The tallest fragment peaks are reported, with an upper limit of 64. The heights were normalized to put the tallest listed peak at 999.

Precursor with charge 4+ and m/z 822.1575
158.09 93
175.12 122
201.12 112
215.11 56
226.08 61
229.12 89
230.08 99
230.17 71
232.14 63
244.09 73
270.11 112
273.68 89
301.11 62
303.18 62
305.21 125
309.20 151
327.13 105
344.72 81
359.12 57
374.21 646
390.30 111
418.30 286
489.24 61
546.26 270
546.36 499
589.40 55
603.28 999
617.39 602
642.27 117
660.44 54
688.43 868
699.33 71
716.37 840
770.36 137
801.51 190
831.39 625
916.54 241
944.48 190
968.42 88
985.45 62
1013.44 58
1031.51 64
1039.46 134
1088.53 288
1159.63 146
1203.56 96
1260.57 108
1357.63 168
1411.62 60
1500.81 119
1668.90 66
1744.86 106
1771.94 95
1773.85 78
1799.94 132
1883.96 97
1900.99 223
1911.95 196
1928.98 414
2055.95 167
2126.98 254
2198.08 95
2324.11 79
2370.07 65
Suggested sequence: (tmtpro)-LQAALDNEAGGRPAMEPGN(deam)GSLDLGGDAAGR
Reliability: 99%
Calculated monoisotopic mass: 3284.6016 Da; Mass error: -0.2 ppm; Bond coverage: 26 of 30; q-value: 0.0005; From protein: Heterogeneous nuclear ribonucleoprotein U (Hnrnpu, Q8VEK3); Precursor neutral mass: 3284.601 Da; Residues whose order the peaks leave open: N7-E8, G10-R12, P13-A14
Peak annotations:
ion	m/z
y1	175.12
y2	232.14
y3	303.18
y4	374.21
y5	489.24
y6	546.26
y7	603.28
y8	716.37
y9	831.39
y10	944.48
y11	1031.51
y12	1088.53
y13	1203.56
y14	1260.57
y15	1357.63
y22	2055.95
y23	2126.98
y25	2370.07
b1	418.30
b2	546.36
b3	617.39
b4	688.43
b5	801.51
b6	916.54
b8	1159.63
b12	1500.81
b14	1668.90
b15	1799.94
b16	1928.98
b19	2198.08
y1-NH3	158.09
y2-NH3	215.11
b16-NH3	1911.95
b21-H2O	2324.11
a1	390.30
a3	589.40
a4	660.44
a15	1771.94
a16	1900.99
int(SL)	201.12
int(NE-H2O)	226.08
int(LD)	229.12
int(DN)	230.08
int(NE)	244.09
int(PGN(deam))	270.11
int(GGDA)	301.11
int(PGN(deam)G)	327.13
int(DNE)	359.12
intact tag	305.21

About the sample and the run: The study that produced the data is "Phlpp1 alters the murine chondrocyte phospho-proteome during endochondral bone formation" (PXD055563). The material is from Mus musculus. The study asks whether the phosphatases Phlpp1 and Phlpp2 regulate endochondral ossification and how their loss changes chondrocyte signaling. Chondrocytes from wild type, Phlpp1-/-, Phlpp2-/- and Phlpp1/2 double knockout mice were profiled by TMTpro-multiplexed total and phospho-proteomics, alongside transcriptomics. Recorded for this sample: material: chondrocytes; extract: total protein (unenriched); fraction: 06. Proteolytic enzyme: trypsin. What were the spectra measured on? Orbitrap Fusion Lumos.